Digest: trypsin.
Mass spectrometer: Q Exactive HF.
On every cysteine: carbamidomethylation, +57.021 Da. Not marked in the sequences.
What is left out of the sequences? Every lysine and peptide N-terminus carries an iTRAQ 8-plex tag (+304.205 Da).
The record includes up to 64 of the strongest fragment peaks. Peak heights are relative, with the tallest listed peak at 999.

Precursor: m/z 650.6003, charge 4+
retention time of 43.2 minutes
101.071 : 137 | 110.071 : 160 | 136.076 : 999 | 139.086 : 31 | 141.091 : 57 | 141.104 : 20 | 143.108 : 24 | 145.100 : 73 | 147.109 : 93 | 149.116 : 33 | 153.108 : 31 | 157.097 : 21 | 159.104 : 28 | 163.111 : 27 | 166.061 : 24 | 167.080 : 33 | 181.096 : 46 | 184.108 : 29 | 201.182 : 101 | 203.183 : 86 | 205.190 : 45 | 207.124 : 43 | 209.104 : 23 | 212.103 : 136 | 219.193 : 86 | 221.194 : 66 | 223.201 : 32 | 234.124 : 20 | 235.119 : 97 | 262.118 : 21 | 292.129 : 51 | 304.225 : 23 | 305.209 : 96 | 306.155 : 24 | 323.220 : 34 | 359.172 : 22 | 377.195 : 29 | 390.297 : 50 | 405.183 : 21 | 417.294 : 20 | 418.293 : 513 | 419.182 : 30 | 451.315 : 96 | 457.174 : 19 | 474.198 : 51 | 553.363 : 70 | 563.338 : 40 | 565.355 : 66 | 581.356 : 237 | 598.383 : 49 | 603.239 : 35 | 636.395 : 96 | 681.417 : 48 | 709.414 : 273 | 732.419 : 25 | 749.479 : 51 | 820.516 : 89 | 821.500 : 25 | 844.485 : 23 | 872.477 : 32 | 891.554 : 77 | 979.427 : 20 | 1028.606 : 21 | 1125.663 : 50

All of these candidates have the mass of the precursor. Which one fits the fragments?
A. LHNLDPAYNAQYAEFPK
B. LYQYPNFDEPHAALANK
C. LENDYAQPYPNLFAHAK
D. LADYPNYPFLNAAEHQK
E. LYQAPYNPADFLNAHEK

B = LYQYPNFDEPHAALANK.

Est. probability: 99%
Peaks accounted for:
| m/z | ion |
|---|---|
| 101.07 | immonium Q |
| 110.07 | immonium H |
| 136.08 | immonium Y |
| 184.11 | int(PN-28) |
| 207.12 | int(PH-28) |
| 209.10 | int(HA) |
| 212.10 | int(PN) |
| 234.12 | int(NF-28) |
| 235.12 | int(PH) |
| 262.12 | int(NF) |
| 292.13 | int(YQ) |
| 305.21 | tag ion |
| 306.16 | int(PHA) |
| 359.17 | int(PNF) |
| 390.30 | a1 |
| 418.29 | b1 |
| 451.32 | y1 |
| 474.20 | int(PNFD) |
| 553.36 | a2 |
| 563.34 | y8^2+ |
| 565.36 | y2 |
| 581.36 | b2 |
| 603.24 | int(PNFDE) |
| 636.40 | y3 |
| 681.42 | a3 |
| 709.41 | b3 |
| 749.48 | y4 |
| 820.52 | y5 |
| 844.49 | a4 |
| 872.48 | b4 |
| 891.55 | y6 |
| 1028.61 | y7 |
| 1125.66 | y8 |